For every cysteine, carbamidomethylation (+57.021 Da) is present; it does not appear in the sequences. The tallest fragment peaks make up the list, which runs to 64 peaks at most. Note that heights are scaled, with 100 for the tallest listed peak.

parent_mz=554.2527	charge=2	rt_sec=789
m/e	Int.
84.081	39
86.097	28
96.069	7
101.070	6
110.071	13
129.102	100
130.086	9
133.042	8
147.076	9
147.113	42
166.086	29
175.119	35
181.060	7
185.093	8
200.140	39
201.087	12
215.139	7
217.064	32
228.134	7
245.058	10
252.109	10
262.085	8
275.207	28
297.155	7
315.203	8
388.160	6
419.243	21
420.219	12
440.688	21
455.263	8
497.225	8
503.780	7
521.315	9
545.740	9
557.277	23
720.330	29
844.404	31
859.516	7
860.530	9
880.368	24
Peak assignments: 200.14 a2, 175.12 y1, 720.33 y6, 86.10 L/I immonium, 880.37 y7, 557.28 y5, 440.69 y7++, 110.07 H immonium, 420.22 y4, 545.74 prec-NH3++, 497.23 y8++, 133.04 C(cam) immonium, 228.13 b2, 388.16 b3
Proposed peptide: NLCYHGSTR 99%
Modifications: only the fixed ones
Elemental formula: C45H70N16O15S
Theoretical neutral mass: 1106.4927 Da
Mass error: -1.7 ppm
Cleavages seen: 6 of 8
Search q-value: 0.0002
Measured neutral mass: 1106.491 Da
Residues whose order the peaks leave open: G6-T8

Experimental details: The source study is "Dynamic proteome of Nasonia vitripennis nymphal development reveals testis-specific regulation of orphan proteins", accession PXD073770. Taxonomy: Nasonia vitripennis. The protease used was trypsin. The data come from Q Exactive HF.